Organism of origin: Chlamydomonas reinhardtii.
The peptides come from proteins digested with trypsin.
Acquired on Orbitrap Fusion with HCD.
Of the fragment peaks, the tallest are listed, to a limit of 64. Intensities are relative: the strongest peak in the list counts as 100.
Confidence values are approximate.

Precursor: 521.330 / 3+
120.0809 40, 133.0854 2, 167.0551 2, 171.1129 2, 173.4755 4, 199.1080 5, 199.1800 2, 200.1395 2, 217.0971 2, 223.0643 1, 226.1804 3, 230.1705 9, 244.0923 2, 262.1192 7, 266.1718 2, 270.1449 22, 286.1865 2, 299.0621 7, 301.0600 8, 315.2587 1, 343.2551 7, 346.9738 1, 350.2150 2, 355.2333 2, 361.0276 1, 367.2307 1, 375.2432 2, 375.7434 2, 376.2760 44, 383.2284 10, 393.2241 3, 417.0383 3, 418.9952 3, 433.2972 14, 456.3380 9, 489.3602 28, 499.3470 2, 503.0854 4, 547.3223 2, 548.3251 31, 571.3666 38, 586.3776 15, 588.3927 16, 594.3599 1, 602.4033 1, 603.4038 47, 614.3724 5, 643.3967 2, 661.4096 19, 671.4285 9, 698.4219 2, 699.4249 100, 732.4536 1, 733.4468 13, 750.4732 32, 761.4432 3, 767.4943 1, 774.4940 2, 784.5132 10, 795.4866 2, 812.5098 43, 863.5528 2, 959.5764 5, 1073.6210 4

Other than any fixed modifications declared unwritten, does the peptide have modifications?
Yes - a TMT 6/10/11-plex tag on the N-terminus and a TMT 6/10/11-plex tag on K9.

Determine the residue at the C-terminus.
K, that is, lysine.

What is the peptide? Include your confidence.
(+229.16)-LLDQIFNLK(+229.16)
Estimated probability: 0.99

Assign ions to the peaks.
{"imm(F)": 120.0809, "tag ion": 230.1705, "DQ internal": 244.0923, "FN internal": 262.1192, "a1": 315.2587, "b1": 343.2551, "y4-NH3++": 367.2307, "y4++": 375.7434, "y1": 376.2760, "b2": 456.3380, "y2": 489.3602, "b3": 571.3666, "y3-NH3": 586.3776, "y3": 603.4038, "a4": 671.4285, "b4": 699.4249, "y4-NH3": 733.4468, "y4": 750.4732, "a5": 784.5132, "b5-NH3": 795.4866, "b5": 812.5098, "y5": 863.5528, "b6": 959.5764, "b7": 1073.6210}